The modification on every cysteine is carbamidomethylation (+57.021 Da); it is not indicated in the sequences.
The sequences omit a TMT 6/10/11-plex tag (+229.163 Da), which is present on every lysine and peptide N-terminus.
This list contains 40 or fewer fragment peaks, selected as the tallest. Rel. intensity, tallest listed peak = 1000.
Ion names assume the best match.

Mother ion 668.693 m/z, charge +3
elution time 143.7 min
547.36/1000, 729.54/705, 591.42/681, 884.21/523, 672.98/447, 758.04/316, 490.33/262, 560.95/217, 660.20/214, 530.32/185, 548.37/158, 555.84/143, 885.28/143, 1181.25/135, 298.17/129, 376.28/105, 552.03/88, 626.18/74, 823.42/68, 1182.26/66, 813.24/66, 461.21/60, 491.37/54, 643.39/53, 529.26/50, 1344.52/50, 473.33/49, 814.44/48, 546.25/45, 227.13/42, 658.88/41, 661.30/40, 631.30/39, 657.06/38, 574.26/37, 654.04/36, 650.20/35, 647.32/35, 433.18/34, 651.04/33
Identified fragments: 376.28 [y1], 490.33 [y2], 547.36 [y3], 660.20 [y4], 823.42 [y5], 560.95 [y8++], 813.24 [b4], 884.21 [b5], 555.84 [b7++], 1181.25 [b8], 591.42 [b8++], 1344.52 [b9], 672.98 [b9++], 729.54 [b10++], 758.04 [b11++], 529.26 [y3-H2O], 530.32 [y3-NH3], 552.03 [y8-H2O++ or y8-NH3++], 548.37 [y3 isotope], 661.30 [y4 isotope], 885.28 [b5 isotope], 1182.26 [b8 isotope]
Sequence: YYWAAPEAYLGNK - 0.99
Explained intensity: 87%; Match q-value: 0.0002; From protein: Laminin subunit alpha-1 (LAMA1, P25391); Position in protein: 567-579; Protein's organism: Homo sapiens; Precursor neutral mass: 2003.057 Da; Residues the ladder does not order: Y1-A4, P6-E7

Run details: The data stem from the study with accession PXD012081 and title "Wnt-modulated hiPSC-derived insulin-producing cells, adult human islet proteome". The analysed material came from Homo sapiens. Experimental condition: run type: fraction series; material: hiPSC-derived pancreatic endocrine cells and adult pancreatic islets (mixed in TMT pool); extract: basic pH reversed-phase peptide fraction. Proteins were cut into peptides with trypsin. Fragment spectra were generated by CID and measured on Orbitrap Fusion. Fragment masses are of low resolution, good to about 0.5 m/z.